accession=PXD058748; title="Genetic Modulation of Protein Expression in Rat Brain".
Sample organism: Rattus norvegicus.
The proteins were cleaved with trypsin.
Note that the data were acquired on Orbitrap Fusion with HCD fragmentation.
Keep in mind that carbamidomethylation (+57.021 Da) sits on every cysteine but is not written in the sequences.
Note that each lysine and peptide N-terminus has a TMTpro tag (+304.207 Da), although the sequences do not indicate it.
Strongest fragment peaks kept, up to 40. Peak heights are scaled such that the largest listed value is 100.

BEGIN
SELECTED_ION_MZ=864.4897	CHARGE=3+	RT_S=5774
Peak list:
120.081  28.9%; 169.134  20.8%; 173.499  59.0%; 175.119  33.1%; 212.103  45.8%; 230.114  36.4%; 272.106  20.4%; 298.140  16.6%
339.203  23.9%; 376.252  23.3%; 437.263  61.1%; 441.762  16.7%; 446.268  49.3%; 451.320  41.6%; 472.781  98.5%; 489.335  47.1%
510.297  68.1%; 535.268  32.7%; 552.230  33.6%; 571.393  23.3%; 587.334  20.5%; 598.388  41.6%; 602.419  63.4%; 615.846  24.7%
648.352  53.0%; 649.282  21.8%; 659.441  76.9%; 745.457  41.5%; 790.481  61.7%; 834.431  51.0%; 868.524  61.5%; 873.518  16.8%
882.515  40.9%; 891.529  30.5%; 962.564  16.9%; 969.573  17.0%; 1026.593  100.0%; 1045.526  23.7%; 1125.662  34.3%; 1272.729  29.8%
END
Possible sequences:
- ALIGMTAGATGAFVGTPAEVALIR - 0.99
PTMs: only the fixed ones
Formula: C110[13C]7H196N28[15N]2O33S
Error: -0.2 ppm
Bond coverage: 14 of 23
Ions assigned:
| m/z | ion |
|---|---|
| 175.119 | y1 |
| 571.393 | y5 |
| 868.524 | y8 |
| 969.573 | y9 |
| 1026.593 | y10 |
| 1125.662 | y11 |
| 1272.729 | y12 |
| 376.252 | b1 |
| 489.335 | b2 |
| 602.419 | b3 |
| 659.441 | b4 |
| 790.481 | b5 |
| 891.529 | b6 |
| 962.564 | b7 |
| 873.518 | b6-18 |
| 212.103 | TAG-18 internal |
| 230.114 | TAG internal |
| 298.140 | PAE internal |
| 120.081 | Imm-F |